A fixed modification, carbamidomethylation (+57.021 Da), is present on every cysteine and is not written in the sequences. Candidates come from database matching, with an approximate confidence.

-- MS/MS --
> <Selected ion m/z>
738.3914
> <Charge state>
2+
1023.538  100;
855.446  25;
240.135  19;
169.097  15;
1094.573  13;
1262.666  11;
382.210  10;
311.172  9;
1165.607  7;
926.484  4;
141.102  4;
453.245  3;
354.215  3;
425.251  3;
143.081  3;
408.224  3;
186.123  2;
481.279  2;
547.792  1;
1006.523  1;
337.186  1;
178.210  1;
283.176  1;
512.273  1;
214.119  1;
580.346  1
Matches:
* AAAPAAPAPTAAWGPR (0.90)
Modifications: none
Monoisotopic mass: 1474.7681 Da
Precursor error: +0.1 ppm
Bond coverage: 7 of 15
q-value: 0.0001
Protein match: Vigilin-like (LOC113506981, A0A7E5WZK8)
What each peak is:
y10: 1023.54
y8: 855.45
internal AAP: 240.14
internal AP: 169.10
y11: 1094.57
y13: 1262.67
b5: 382.21
b4: 311.17
y12: 1165.61
y9: 926.48
internal AP-28: 141.10
b6: 453.25
a5: 354.22
a6: 425.25
b2: 143.08
internal PAAPA: 408.22
a3: 186.12
y11^2+: 547.79
internal PAAP: 337.19
a4: 283.18
y10^2+: 512.27
b3: 214.12

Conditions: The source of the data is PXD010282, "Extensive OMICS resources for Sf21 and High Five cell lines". The study covers Spodoptera frugiperda and Trichoplusia ni. Conditions of this sample: strain: High Five; material: cells; extract: tryptic peptides, high pH reversed-phase prefractionated; method: MaxQuant Andromeda peak list, HCD FTMS. Proteins were proteolysed with trypsin. These are deconvoluted peaks, so an ion of higher charge, the precursor included, can appear at its 1+ m/z.